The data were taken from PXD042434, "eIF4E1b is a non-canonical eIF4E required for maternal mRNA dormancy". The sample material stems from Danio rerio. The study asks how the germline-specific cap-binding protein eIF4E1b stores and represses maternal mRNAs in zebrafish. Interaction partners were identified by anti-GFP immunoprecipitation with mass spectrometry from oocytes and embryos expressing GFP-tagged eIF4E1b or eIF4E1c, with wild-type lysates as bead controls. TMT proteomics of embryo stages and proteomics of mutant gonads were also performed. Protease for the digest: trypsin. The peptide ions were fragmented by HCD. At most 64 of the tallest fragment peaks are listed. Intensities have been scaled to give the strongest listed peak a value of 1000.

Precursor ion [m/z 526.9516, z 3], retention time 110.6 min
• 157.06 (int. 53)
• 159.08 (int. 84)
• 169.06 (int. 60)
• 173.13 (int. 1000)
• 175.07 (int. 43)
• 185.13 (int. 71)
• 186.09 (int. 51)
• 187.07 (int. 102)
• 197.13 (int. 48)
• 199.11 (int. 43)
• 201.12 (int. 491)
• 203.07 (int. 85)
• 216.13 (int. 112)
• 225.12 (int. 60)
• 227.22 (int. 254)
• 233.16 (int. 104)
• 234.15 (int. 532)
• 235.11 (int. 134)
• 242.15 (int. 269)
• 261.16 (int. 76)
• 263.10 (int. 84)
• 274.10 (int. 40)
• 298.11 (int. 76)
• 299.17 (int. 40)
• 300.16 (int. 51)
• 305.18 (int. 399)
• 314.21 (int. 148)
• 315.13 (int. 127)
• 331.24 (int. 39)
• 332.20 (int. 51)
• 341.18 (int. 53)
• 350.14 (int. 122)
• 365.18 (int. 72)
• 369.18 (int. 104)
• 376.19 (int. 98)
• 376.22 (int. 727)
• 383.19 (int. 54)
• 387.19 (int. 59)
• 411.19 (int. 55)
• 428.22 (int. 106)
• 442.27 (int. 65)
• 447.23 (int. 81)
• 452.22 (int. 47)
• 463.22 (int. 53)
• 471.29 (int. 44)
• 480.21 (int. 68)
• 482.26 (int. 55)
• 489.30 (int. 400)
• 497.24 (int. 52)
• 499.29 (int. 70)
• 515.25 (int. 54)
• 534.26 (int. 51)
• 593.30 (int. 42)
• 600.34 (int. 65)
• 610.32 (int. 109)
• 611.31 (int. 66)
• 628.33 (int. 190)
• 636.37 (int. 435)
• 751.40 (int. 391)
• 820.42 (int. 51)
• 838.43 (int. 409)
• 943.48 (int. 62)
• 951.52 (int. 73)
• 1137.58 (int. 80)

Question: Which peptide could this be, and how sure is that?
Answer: SLLQGELSDFLAASK [0.99]

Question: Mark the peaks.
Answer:
- 159.08: int(AS)
- 169.06: int(GE-18)
- 173.13: a2
- 175.07: int(SD-28)
- 185.13: int(LA)
- 186.09: int(QG)
- 187.07: int(GE)
- 201.12: b2
- 203.07: int(SD)
- 216.13: y2-18
- 233.16: int(FL-28)
- 234.15: y2
- 235.11: int(DF-28)
- 242.15: int(LQ)
- 261.16: int(FL)
- 263.10: int(DF)
- 299.17: int(LQG)
- 300.16: int(GEL)
- 305.18: y3
- 314.21: b3
- 315.13: int(QGE)
- 332.20: int(FLA)
- 350.14: int(SDF)
- 376.19: int(DFL)
- 376.22: y4
- 387.19: int(GELS)
- 428.22: int(LQGE)
- 442.27: b4
- 447.23: int(DFLA)
- 463.22: int(LSDF)
- 471.29: y5-18
- 482.26: b5-17
- 489.30: y5
- 499.29: b5
- 600.34: a6
- 610.32: b6-18
- 611.31: b6-17
- 628.33: b6
- 636.37: y6
- 751.40: y7
- 820.42: y8-18
- 838.43: y8
- 943.48: b9
- 951.52: y9
- 1137.58: y11

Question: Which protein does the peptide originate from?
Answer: Protein S100-A1 isoform X1 (s100a1, A0AC58HGB7), residues 36 to 50.